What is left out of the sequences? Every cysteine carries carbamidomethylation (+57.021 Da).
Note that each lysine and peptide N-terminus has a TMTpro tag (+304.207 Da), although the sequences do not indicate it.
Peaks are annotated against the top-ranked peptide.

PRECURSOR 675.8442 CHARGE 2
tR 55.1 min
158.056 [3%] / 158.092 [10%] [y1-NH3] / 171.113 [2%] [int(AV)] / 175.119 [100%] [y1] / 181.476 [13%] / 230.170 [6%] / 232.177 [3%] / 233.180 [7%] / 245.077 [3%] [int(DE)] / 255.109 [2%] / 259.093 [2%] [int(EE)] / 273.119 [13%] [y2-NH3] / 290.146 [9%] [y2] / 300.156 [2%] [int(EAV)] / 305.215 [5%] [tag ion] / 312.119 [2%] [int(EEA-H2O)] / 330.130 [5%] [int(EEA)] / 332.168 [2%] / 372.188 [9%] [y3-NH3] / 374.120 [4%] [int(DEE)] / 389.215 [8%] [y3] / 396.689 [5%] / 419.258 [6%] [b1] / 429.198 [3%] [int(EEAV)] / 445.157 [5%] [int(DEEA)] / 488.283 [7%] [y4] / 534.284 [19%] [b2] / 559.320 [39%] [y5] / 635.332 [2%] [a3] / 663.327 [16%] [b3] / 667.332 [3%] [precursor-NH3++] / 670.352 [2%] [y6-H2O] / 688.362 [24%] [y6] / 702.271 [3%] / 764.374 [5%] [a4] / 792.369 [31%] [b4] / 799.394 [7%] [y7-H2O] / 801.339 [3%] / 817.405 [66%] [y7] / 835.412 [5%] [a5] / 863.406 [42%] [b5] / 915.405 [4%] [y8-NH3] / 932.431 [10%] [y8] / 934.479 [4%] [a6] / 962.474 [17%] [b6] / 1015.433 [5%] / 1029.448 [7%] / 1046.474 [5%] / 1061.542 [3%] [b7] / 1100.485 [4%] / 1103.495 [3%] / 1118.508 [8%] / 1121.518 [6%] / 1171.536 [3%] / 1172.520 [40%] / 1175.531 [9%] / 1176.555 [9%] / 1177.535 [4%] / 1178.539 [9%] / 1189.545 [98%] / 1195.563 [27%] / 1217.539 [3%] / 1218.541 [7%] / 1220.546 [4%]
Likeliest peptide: NDEEAVVDR (confidence 0.99)
Error: -0.7 ppm
Cleavages seen: 8 of 8

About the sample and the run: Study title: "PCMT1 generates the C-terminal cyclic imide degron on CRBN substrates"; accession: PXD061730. The study's record names Homo sapiens and Mus musculus. The study tests whether the enzyme PCMT1 forms the C-terminal cyclic imide degron recognised by cereblon (CRBN), and how PCMT1 and CRBN regulate substrates such as GLUL and PPA1. The deposited runs are high-pH fractions of one TMT-multiplexed proteome of hippocampus from wild-type and Crbn knockout mice, with 4 mice per genotype. Protein digestion was performed with trypsin. Instrument used: Orbitrap Eclipse. Fragmentation used: HCD.